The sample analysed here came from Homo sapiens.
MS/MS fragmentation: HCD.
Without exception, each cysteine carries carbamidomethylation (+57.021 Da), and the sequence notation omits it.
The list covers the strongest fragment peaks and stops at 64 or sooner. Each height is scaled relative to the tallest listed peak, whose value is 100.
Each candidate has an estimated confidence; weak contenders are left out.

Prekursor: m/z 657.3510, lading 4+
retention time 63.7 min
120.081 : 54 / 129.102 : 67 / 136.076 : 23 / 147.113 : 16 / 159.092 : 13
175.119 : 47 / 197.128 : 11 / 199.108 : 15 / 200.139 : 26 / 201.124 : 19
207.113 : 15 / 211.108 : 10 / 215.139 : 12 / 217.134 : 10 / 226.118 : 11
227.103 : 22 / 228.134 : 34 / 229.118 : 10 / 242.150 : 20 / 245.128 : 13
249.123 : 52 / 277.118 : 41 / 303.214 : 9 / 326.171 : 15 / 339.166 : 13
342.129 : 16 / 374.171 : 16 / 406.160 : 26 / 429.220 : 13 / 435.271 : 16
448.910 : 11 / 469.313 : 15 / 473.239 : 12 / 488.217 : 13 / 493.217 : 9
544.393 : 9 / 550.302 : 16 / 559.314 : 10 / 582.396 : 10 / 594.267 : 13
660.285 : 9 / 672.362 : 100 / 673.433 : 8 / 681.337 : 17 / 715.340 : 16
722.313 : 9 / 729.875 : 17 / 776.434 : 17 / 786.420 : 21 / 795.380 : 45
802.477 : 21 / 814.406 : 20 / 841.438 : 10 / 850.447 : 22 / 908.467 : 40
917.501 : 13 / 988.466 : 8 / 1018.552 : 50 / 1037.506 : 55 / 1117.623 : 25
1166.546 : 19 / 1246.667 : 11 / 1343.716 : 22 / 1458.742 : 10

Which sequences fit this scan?
1) NLNPFEVLQIDPEVTDEEIKKR, probability 99%

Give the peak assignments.
y1 175.119 | y2 303.214 | y4 544.393 | y5 673.433 | y6 802.477 | y7 917.501 | y8 1018.552 | y9 1117.623 | y9(2+) 559.314 | y10 1246.667 | y11 1343.716 | y11(2+) 672.362 | y12 1458.742 | y12(2+) 729.875 | y13(2+) 786.420 | y14(2+) 850.447 | b2 228.134 | b6 715.340 | b7 814.406 | y14-H2O(2+) 841.438 | b2-NH3 211.108 | a2 200.139 | internal-PE-CO 199.108 | internal-VT 201.124 | internal-PF-CO 217.134 | internal-PE 227.103 | internal-EV 229.118 | internal-LQ 242.150 | internal-PF 245.128 | internal-FE-CO 249.123 | internal-FE 277.118 | internal-IDP 326.171 | internal-DPE 342.129 | internal-PFE 374.171 | internal-PFEV 473.239 | internal-NPFE 488.217 | Imm-F 120.081

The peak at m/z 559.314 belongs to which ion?
That's y9(2+) at m/z 559.314, in other words the last 9 residues (VTDEEIKKR), charge 2+.